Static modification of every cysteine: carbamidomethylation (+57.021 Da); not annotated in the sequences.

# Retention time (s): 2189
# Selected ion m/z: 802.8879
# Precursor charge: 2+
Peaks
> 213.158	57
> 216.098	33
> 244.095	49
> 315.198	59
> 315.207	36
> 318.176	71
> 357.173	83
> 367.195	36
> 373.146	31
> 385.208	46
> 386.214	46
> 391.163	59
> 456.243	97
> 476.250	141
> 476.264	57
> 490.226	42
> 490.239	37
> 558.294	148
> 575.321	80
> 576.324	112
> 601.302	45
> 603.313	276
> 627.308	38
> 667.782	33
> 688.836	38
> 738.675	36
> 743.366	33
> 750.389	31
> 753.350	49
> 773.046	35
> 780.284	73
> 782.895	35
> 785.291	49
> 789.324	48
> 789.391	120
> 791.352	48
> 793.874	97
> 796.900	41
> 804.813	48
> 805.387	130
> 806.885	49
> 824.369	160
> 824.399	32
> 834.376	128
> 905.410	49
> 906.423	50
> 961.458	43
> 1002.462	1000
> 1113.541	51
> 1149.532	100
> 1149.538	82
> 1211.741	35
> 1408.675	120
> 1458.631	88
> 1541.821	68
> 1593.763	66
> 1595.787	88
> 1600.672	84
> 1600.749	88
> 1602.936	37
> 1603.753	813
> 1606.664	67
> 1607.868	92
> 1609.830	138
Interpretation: VLGDAFPASEEQWR (confidence 0.99)
Modified residues: none
Chemical formula: C72H105N19O23
Calculated mass: 1603.7631 Da
Error: -1.1 ppm
Backbone bonds with an ion: 7 of 13
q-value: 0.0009
Species: Caulobacter vibrioides
Precursor neutral mass: 1603.761 Da
Order not fixed by the main ion series: G3-D4, S9-R14
Peak annotations: 834.38 y6, 905.41 y7, 1002.46 y8, 1149.53 y9, 753.35 y13²⁺, 213.16 b2, 385.21 b4, 456.24 b5, 603.31 b6, 367.20 b4-H2O, 575.32 a6, 357.17 internal LGDA, 391.16 internal GDAF

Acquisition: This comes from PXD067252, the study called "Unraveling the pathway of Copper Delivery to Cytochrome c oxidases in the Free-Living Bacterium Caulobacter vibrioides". The biological material was derived from Caulobacter vibrioides NA1000. Conditions of this sample: strain: NA1000; material: whole cells. The digesting enzyme was trypsin. Acquisition instrument: timsTOF Pro.